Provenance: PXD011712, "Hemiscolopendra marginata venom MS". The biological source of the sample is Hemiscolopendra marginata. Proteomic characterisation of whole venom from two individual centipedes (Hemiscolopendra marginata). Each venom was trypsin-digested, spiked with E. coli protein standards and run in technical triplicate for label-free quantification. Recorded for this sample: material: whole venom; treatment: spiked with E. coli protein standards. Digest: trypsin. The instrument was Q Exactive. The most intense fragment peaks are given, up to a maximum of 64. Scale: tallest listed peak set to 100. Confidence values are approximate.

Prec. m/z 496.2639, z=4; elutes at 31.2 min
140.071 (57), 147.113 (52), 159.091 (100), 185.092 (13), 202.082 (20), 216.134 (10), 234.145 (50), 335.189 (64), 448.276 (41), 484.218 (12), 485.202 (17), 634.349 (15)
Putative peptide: QTSNAIKEKFSNWLTSK, probability 90%
Modifications: none; Elemental formula: C88H140N24O28; Calculated mass: 1981.0269 Da; Intensity explained: 84%; Bond coverage: 5 of 16; Neutral mass: 1981.026 Da
Ions assigned: 147.113 (y1) | 159.091 (Imm-W) | 202.082 (internal-SN) | 216.134 (y2-H2O) | 234.145 (y2) | 335.189 (y3) | 448.276 (y4) | 484.218 (b5-H2O) | 485.202 (b5-NH3) | 634.349 (y5)